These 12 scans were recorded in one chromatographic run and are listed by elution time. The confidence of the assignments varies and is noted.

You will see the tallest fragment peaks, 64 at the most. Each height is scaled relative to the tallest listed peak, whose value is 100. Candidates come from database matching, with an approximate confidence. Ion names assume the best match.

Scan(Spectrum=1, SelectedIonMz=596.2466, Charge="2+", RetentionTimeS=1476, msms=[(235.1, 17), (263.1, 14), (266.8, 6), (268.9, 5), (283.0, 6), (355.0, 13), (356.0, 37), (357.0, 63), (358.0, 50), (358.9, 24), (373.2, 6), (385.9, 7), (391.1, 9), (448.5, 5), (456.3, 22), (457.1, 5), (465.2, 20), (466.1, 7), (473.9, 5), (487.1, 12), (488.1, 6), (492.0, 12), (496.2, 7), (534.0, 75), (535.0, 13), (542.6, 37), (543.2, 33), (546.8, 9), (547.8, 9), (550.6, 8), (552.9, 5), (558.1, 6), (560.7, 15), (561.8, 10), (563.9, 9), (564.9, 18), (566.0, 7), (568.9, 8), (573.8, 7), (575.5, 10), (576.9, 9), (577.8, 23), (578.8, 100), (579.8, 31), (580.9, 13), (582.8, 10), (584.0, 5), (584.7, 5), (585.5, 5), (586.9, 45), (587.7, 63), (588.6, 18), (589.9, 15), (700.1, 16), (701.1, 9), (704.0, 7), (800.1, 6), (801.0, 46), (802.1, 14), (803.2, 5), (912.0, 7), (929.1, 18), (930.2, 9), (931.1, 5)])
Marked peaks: none made
Best candidate: unassigned
Neutral mass: 1190.479 Da

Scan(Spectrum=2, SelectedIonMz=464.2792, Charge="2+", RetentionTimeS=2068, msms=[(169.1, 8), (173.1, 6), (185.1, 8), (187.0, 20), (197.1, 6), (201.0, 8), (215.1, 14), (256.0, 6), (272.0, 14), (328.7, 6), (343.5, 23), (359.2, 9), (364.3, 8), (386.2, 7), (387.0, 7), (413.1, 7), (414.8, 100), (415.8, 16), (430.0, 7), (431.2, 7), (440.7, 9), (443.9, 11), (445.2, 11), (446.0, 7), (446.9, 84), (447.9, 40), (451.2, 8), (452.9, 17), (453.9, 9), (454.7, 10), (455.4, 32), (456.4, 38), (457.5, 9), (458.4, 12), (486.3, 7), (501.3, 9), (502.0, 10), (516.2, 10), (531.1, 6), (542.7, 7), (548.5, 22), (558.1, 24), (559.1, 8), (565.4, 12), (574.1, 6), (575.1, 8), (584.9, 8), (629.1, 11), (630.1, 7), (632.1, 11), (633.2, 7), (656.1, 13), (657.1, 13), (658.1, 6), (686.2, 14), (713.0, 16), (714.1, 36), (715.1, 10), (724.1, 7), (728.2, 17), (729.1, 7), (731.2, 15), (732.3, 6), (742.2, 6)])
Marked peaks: none made
Best candidate: no confident match
Neutral mass: 926.544 Da

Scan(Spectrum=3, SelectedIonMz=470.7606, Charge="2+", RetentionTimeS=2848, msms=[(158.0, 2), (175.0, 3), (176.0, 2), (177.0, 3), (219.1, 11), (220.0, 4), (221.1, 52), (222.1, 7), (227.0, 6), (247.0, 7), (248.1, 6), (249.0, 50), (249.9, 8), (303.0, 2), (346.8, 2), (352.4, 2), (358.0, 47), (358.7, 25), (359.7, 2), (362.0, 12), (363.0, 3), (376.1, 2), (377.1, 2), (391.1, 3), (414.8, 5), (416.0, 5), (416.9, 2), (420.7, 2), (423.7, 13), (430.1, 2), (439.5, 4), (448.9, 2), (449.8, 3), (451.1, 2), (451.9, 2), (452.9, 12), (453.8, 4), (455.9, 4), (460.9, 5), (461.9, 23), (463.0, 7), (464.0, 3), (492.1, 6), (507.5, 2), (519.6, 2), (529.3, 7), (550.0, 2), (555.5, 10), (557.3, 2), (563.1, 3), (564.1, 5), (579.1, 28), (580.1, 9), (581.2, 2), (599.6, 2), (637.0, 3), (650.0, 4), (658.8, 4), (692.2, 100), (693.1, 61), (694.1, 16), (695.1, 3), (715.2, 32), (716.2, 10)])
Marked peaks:
221.1	a2
249.0	b2
362.0	b3
363.0	b3 13C
391.1	y3
461.9	precursor-H2O²⁺
492.1	y4
579.1	y5
580.1	y5 13C
692.2	y6
Best candidate: TFISTPFK
Estimated confidence: less likely
Neutral mass: 939.507 Da

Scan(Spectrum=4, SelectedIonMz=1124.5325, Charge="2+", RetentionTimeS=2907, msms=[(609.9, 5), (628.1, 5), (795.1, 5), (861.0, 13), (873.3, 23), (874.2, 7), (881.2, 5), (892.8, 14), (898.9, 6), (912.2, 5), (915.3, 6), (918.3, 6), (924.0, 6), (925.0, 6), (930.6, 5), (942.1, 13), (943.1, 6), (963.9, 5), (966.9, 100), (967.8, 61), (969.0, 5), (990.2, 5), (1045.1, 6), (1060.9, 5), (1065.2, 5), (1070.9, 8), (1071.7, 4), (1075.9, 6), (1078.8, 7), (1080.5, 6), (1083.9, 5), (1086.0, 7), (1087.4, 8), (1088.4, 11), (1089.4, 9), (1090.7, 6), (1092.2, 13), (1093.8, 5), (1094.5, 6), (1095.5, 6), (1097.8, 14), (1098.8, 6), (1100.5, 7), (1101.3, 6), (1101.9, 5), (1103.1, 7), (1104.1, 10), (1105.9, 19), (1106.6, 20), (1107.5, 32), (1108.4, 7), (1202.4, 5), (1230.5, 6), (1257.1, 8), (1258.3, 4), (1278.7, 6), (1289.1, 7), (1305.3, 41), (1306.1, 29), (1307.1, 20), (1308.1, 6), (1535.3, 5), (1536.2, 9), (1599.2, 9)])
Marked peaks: none made
Best candidate: no reliable match
Neutral mass: 2247.050 Da

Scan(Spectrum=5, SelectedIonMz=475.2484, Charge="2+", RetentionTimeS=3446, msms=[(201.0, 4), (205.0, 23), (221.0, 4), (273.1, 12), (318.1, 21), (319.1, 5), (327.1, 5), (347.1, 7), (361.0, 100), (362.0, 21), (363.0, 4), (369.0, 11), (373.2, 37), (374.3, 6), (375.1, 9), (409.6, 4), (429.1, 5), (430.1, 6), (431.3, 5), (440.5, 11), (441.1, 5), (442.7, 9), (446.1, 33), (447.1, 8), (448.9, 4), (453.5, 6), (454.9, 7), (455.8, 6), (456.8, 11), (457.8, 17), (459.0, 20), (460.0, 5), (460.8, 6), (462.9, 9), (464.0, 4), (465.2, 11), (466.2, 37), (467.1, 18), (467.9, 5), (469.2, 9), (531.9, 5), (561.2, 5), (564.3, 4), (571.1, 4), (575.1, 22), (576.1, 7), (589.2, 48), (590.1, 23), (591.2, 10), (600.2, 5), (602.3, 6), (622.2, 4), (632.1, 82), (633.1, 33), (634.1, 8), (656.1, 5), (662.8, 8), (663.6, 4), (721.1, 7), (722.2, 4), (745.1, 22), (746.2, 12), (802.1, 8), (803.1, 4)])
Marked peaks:
205.0	b2
318.1	b3
347.1	a4
361.0	y2
362.0	y2 13C
373.2	y6²⁺
375.1	b4
466.2	precursor-H2O²⁺
561.2	a6
571.1	b6-H2O
575.1	y4
576.1	y4 13C
589.2	b6
590.1	b6 13C
632.1	y5
633.1	y5 13C
Best candidate: FGLGVDWR
Estimated confidence: more likely than not
Neutral mass: 948.482 Da

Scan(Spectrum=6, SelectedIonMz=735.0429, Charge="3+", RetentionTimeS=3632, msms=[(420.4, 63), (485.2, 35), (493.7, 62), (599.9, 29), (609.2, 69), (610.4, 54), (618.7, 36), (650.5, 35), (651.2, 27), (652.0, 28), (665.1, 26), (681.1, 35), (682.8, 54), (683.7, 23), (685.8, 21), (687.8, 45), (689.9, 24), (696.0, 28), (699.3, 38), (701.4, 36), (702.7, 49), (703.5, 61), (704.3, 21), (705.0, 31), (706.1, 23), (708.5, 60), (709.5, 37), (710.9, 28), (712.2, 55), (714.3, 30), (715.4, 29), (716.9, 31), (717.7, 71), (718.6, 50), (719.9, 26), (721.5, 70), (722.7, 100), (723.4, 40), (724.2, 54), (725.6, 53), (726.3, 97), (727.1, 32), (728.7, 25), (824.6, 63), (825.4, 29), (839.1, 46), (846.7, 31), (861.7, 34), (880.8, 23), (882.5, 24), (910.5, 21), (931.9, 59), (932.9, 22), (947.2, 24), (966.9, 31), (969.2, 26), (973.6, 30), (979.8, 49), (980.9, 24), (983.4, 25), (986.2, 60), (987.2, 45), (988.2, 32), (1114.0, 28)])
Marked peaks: none made
Best candidate: not identified
Neutral mass: 2202.107 Da

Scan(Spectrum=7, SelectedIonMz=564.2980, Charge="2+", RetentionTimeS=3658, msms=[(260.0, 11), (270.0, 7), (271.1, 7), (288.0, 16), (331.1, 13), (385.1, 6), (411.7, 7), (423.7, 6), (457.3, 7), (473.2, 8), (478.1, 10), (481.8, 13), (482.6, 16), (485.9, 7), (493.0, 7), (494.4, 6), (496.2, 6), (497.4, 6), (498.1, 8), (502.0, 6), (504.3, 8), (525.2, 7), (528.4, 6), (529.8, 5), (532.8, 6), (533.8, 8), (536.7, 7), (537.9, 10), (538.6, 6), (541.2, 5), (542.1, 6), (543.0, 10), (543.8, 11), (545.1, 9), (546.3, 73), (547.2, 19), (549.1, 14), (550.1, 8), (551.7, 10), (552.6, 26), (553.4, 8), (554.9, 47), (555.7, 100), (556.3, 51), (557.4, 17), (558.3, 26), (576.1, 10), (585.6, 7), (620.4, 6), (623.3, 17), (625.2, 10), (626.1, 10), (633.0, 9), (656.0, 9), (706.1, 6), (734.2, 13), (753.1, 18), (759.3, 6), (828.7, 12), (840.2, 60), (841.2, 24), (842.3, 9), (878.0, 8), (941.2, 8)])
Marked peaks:
260.0	y2 or a2
270.0	b2-H2O
288.0	b2
331.1	y3
478.1	y4
554.9	precursor-H2O²⁺
625.2	y5
840.2	y7
841.2	y7 13C
Best candidate: WTSQFFALK
Estimated confidence: highly likely
Cleavages seen: 4 of 8
Neutral mass: 1126.581 Da

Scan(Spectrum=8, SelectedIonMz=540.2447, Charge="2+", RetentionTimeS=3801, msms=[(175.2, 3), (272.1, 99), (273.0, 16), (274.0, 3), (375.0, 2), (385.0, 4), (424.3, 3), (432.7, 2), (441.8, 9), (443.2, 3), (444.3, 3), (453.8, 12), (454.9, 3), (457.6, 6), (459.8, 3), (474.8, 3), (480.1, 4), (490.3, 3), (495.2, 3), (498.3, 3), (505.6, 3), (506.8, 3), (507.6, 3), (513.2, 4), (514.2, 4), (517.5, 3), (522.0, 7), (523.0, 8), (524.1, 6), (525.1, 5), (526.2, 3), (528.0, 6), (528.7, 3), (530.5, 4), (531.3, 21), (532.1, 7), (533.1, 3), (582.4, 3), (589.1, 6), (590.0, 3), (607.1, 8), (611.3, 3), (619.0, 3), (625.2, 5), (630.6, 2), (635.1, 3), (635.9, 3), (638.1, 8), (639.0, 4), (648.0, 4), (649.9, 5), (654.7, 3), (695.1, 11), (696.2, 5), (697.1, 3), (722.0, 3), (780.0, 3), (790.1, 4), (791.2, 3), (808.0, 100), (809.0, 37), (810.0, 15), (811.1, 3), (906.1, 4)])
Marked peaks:
272.1	y2
385.0	y3
453.8	y8²⁺
531.3	precursor-H2O²⁺
638.1	b5
639.0	b5 13C
695.1	b6
696.2	b6 13C
790.1	b7-H2O
808.0	b7
809.0	b7 13C
Best candidate: (ac)-MDADYGIPR
Estimated confidence: about even
Neutral mass: 1078.475 Da

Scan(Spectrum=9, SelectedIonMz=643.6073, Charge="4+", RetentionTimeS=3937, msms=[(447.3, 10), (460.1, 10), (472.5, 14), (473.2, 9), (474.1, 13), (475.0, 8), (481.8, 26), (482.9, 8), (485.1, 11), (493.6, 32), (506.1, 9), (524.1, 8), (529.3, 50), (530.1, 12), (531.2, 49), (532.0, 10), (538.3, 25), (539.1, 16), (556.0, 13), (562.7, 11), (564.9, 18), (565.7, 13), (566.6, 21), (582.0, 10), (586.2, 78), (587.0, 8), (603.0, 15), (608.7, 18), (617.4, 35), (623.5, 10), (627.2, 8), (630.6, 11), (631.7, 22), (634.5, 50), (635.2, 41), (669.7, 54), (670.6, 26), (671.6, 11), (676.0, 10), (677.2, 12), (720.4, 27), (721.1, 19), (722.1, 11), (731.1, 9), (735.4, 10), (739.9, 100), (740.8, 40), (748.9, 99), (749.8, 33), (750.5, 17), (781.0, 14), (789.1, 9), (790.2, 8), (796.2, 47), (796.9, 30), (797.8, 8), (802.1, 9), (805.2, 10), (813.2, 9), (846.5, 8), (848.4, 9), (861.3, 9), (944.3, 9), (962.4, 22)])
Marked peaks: none made
Best candidate: not identified
Neutral mass: 2570.400 Da

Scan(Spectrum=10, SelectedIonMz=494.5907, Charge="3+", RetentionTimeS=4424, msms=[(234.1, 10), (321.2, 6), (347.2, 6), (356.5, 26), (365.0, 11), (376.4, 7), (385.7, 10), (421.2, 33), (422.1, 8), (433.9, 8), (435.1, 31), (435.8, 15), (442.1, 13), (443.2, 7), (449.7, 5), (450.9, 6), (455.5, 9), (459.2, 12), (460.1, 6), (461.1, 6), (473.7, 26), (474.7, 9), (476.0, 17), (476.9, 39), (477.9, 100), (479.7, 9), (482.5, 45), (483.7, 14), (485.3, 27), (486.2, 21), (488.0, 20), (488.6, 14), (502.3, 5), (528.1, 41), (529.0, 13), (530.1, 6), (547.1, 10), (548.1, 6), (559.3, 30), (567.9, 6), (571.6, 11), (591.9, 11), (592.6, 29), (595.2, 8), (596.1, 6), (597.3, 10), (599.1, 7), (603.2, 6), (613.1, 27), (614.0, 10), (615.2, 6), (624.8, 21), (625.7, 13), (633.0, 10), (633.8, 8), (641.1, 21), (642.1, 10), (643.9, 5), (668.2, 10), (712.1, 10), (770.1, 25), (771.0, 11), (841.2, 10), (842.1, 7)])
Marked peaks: none made
Best candidate: unknown
Neutral mass: 1480.750 Da

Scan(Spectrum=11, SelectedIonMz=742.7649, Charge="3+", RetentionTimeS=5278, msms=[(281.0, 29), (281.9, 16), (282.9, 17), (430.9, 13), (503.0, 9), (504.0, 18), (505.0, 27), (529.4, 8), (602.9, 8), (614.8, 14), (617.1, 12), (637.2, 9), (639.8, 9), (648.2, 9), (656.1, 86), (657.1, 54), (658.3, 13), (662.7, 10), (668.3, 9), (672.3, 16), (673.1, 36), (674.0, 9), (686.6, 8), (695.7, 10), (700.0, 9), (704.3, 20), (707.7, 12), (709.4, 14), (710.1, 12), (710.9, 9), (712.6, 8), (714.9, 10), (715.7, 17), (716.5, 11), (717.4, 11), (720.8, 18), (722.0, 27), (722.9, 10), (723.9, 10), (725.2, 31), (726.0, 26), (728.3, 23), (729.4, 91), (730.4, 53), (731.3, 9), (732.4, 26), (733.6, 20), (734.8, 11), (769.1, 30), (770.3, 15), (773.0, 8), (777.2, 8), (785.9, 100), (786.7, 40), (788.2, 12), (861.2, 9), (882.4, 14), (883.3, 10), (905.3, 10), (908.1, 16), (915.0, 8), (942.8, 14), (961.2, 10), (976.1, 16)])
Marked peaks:
504.0	b5
617.1	b6
656.1	y7
673.1	b13²⁺
729.4	b14²⁺
769.1	y8
770.3	y8 13C
785.9	b15²⁺
882.4	y9
Best candidate: LYGGLLPSSTLEILIPANAVGK
Estimated confidence: more likely than not
Neutral mass: 2225.273 Da

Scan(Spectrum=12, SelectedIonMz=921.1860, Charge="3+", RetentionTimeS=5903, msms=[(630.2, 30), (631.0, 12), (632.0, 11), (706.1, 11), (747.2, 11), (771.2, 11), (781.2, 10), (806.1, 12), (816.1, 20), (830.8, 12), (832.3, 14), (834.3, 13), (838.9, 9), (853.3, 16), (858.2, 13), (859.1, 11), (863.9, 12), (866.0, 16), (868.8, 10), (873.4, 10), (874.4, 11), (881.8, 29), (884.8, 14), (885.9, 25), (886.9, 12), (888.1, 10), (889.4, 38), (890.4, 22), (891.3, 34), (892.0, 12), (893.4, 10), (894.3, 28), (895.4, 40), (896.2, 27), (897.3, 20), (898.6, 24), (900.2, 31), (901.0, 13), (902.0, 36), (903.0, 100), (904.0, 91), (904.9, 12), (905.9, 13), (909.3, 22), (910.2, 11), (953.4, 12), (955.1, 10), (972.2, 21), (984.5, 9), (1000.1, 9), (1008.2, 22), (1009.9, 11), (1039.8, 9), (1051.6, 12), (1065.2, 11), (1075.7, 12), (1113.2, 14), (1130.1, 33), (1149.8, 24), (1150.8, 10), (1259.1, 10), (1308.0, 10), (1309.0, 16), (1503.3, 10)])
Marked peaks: none made
Best candidate: unknown
Neutral mass: 2760.536 Da

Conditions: The protease used was trypsin. Method used for fragmentation: CID. Low-resolution MS/MS; allow 0.5 m/z on fragment masses.